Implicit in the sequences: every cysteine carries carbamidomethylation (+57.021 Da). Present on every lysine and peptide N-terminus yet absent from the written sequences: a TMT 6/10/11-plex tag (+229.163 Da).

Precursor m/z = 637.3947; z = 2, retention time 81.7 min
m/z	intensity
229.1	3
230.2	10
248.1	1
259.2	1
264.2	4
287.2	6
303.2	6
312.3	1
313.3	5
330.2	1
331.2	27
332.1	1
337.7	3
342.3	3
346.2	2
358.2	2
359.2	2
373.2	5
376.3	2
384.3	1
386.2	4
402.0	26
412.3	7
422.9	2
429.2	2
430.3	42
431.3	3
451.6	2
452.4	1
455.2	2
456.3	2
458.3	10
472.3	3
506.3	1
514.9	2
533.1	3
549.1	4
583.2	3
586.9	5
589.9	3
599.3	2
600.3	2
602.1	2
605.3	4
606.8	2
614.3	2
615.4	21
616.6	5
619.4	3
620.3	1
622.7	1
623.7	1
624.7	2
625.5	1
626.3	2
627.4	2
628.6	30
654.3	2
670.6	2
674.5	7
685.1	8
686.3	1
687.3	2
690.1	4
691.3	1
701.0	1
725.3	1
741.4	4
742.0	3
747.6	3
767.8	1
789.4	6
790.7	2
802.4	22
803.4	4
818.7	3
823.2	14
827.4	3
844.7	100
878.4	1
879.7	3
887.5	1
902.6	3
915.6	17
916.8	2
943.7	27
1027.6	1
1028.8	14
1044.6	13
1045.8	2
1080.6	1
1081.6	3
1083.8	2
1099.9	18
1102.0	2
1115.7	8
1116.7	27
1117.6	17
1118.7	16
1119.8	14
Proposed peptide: TVPFQLLAR
Confidence in the match: 99%
Modifications: only the fixed ones
Formula: C57[13C]4H101N14[15N]O14
Precursor mass error: -0.7 ppm
Matched intensity: 49%
Bond coverage: 8 of 8
Source protein: Galectin-3-binding protein (LGALS3BP, Q08380)
Taxon: Homo sapiens
Measured neutral mass: 1272.775 Da
Cleavage: one end was not made by the enzyme
Residues whose order the peaks leave open: none
Fragment matches: 747.6 [y6], 844.7 [y7], 943.7 [y8], 331.2 [b1], 430.3 [b2], 674.5 [b4], 802.4 [b5], 915.6 [b6], 1028.8 [b7], 1099.9 [b8], 229.1 [y2-NH3], 342.3 [y3-NH3], 827.4 [y7-NH3], 412.3 [b2-H2O], 303.2 [a1], 628.6 [precursor-H2O++], 431.3 [b2 13C], 803.4 [b5 13C]

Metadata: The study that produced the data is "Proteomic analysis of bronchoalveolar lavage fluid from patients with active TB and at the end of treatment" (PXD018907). Sample from Homo sapiens. Conditions of this sample: material: bronchoalveolar lavage fluid supernatant; mixed groups: active TB pretreatment and end of treatment in one TMT set; extract: albumin and IgG depleted, C18 StageTip fractionated peptides; fraction: fraction 8. For digestion, trypsin was used. Which instrument and fragmentation? Orbitrap Fusion Lumos and CID. Fragment tolerance: 0.5 m/z.